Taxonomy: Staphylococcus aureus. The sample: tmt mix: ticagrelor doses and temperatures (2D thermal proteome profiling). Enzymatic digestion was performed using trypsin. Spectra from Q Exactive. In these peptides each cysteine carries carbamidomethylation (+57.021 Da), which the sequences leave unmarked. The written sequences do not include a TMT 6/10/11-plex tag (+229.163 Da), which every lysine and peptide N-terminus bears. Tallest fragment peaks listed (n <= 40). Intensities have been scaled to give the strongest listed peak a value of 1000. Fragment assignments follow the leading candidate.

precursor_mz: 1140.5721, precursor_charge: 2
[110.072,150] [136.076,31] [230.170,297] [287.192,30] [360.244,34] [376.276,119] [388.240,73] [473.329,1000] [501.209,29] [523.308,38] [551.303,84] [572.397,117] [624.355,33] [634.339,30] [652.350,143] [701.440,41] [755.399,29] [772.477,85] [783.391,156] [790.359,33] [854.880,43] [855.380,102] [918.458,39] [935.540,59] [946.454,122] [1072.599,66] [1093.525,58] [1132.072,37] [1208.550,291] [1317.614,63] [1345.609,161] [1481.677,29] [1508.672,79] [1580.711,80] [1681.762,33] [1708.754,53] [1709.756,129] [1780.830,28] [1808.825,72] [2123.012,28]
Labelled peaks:
376.28	y1 +K
473.33	y2 +P
572.40	y3 +V
701.44	y4 +E
772.48	y5 +A
935.54	y6 +Y
1072.60	y7 +H
287.19	b1 +G
388.24	b2 +T
551.30	b3 +Y
652.35	b4 +T
783.39	b5 +M
946.45	b6 +Y
1093.53	b7 +F
1208.55	b8 +D
1345.61	b9 +H
1508.67	b10 +Y
790.36	b11^2 +A
1708.75	b12 +E
854.88	b12^2
634.34	b4-18
360.24	a2
523.31	a3
624.36	a4
755.40	a5
918.46	a6
1317.61	a9
1132.07	p-17^2
501.21	internal HYAE
110.07	H immonium
136.08	Y immonium
230.17	cleaved tag
First choice: GTYTMYFDHYAEVPK
Reliability: confident, 99%
Chemical formula: C101[13C]8H156N20[15N]2O29S; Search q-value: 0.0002; Observed mass: 2279.130 Da; Stretches of unproven order: none